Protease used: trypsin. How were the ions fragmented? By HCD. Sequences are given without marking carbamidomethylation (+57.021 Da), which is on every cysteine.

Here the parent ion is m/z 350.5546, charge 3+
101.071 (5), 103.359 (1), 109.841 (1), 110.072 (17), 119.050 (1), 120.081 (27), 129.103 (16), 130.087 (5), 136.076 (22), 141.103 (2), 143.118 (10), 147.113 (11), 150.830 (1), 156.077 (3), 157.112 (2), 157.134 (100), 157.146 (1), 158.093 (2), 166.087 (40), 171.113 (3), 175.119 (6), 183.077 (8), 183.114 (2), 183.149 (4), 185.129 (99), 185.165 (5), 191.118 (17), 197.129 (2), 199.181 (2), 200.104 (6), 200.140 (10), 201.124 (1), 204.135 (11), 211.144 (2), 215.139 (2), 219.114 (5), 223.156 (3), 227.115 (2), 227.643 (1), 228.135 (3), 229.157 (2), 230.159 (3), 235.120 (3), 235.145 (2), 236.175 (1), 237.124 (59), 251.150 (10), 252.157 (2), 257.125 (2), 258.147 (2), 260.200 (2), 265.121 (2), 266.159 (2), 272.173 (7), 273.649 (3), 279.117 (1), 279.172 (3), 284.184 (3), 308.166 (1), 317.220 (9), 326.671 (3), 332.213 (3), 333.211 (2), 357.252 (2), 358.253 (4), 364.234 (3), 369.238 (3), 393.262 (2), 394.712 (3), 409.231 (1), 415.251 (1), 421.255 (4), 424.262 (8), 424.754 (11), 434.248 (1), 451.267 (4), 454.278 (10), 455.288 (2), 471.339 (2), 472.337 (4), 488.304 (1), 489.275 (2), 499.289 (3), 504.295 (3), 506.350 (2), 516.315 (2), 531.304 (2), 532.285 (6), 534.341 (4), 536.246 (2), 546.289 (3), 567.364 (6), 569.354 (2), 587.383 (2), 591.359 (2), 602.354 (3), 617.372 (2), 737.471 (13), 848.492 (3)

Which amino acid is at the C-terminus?
Lysine, written K.

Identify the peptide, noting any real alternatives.
LAQGLLHLGK
Certainty: 0.99

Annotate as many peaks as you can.
101.07 immonium Q, 110.07 immonium H, 129.10 y1-H2O, 130.09 y1-NH3, 143.12 internal GL-CO, 147.11 y1, 157.13 a2, 171.11 internal GL, 185.13 b2, 200.10 internal AQ, 204.14 y2, 223.16 internal LH-CO, 227.64 y4²⁺, 251.15 internal LH, 257.13 internal AQG, 284.18 y5²⁺, 317.22 y3, 332.21 y6-NH3²⁺, 364.23 internal LLH, 369.24 y7²⁺, 415.25 b8-NH3²⁺, 421.26 internal GLLH, 424.75 y8-NH3²⁺, 454.28 y4, 567.36 y5, 737.47 y7